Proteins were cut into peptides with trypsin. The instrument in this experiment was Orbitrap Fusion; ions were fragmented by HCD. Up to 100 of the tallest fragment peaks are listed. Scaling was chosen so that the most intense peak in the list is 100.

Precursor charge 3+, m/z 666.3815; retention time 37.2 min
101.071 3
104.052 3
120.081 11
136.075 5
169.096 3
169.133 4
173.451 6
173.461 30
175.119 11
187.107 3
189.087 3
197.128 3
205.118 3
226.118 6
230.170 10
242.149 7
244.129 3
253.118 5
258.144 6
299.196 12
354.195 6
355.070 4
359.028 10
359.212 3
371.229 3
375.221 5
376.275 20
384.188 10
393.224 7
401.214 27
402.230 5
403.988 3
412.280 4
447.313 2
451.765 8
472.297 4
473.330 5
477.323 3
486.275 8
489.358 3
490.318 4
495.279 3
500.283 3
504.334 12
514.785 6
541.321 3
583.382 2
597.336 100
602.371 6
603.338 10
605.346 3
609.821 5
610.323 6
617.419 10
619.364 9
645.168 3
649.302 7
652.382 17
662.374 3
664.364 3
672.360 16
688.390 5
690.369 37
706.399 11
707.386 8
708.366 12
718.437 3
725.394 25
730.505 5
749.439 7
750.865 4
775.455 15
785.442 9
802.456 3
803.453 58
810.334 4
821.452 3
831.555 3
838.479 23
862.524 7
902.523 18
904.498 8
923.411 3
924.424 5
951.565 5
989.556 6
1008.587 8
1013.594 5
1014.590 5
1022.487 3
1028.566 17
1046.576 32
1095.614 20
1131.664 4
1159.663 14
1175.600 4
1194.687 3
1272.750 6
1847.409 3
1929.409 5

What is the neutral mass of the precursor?
1996.123 Da, the result of (m/z minus 1.00728) times 3.

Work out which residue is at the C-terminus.
R, that is, arginine.

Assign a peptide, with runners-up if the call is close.
[+229.1629]-ELMSLVSGLLQPVPER (secure)

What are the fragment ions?
  175.119 y1
  401.214 y3
  500.283 y4
  597.336 y5
  725.394 y6
  838.479 y7
  951.565 y8
  1008.587 y9
  1095.614 y10
  1194.687 y11
  359.212 b1
  472.297 b2
  603.338 b3
  690.369 b4
  803.453 b5
  902.523 b6
  989.556 b7
  1046.576 b8
  1159.663 b9
  1272.750 b10
  384.188 y3-NH3
  707.386 y6-H2O
  708.366 y6-NH3
  354.195 y6-H2O²⁺
  821.452 y7-NH3
  672.360 b4-H2O
  785.442 b5-H2O
  1028.566 b8-H2O
  662.374 a4
  775.455 a5
  1131.664 a9
  169.096 int. VS-H2O
  169.133 int. PV-CO
  187.107 int. VS
  197.128 int. PV
  226.118 int. QP
  242.149 int. LQ
  244.129 int. VSG
  258.144 int. SGL
  371.229 int. SGLL
  101.071 Q immonium
  104.052 M immonium
  230.170 cleaved tag

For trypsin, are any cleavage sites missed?
There are none.

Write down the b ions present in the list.
b1, b2, b3, b4, b5, b6, b7, b8, b9 and b10.

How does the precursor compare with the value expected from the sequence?
The calculated value is m/z 666.3816, and the resulting error is -0.2 ppm.

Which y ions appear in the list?
y1, y3, y4, y5, y6, y7, y8, y9, y10 and y11.